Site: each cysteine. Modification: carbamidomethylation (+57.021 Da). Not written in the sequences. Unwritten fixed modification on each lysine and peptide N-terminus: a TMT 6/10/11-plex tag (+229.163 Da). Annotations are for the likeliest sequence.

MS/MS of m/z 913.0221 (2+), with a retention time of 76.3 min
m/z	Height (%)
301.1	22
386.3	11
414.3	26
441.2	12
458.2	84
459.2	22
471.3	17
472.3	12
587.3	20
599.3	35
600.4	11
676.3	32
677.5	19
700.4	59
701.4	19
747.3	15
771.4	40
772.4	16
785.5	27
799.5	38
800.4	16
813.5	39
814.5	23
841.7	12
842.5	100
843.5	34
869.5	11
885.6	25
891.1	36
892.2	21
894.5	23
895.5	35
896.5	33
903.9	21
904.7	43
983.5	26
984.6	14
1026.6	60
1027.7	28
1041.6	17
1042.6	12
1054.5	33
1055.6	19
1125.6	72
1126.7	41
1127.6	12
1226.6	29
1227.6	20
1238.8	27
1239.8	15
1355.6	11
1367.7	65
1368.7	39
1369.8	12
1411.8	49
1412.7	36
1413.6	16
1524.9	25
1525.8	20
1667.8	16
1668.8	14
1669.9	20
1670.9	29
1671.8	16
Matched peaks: y4 458.2, y5 587.3, y7 799.5, y9 983.5, y10 1054.5, y11 1125.6, y12 1226.6, y14 1411.8, y15 1524.9, b1 301.1, b2 414.3, b3 471.3, b4 599.3, b6 771.4, b7 842.5, b9 1026.6, b11 1238.8, b12 1367.7, y4-NH3 441.2, y8-H2O 894.5, a2 386.3, y6 or b5 700.4, b8-H2O or y8-NH3 895.5, parent-H2O 2+ 903.9, y4 isotope 459.2, b4 isotope 600.4, b6 isotope 772.4, y7 isotope 800.4, b7 isotope 843.5, y9 isotope 984.6, b9 isotope 1027.7, y10 isotope 1055.6, y11 isotope 1126.7, y12 isotope 1227.6, b11 isotope 1239.8, b12 isotope 1368.7, y14 isotope 1412.7, y15 isotope 1525.8
Suggested sequence: AIGQTAAAIVLEPEGR, probability 99%
Formula: C77[13C]4H138N21[15N]O25
Error: -0.6 ppm
Bond coverage: 10 of 15
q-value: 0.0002
Observed mass: 1824.030 Da

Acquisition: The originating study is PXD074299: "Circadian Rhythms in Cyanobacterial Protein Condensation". Sample species: Synechococcus elongatus PCC 7942 = FACHB-805. Sample conditions: strain: PCC 7942; time: dawn; extract: soluble supernatant fraction. Enzyme used for proteolysis: trypsin. The instrument was Orbitrap Fusion Lumos, and the fragmentation method was CID. MS2 resolution: low (0.5 m/z tolerance).